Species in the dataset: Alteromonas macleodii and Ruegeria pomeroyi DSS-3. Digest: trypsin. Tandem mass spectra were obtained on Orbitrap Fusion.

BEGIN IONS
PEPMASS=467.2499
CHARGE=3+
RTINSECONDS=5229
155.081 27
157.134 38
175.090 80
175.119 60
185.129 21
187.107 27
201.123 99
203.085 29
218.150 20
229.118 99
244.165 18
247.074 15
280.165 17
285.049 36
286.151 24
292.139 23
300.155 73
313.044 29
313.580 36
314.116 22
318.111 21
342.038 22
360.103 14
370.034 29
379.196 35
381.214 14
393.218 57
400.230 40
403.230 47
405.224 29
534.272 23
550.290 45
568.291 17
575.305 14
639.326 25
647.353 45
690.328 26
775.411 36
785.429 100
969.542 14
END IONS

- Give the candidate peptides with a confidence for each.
  AMDIALPGHLYAK
Estimated probability: 0.99

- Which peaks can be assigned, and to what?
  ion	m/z
a2	175.09
y2-NH3	201.12
b2	203.09
y2	218.15
PGH internal	292.14
DIA internal	300.16
b3	318.11
y3	381.21
y7++	393.22
LPGH internal	405.22
PGHLY internal	568.29
PGHLYA internal	639.33
y7	785.43
y9	969.54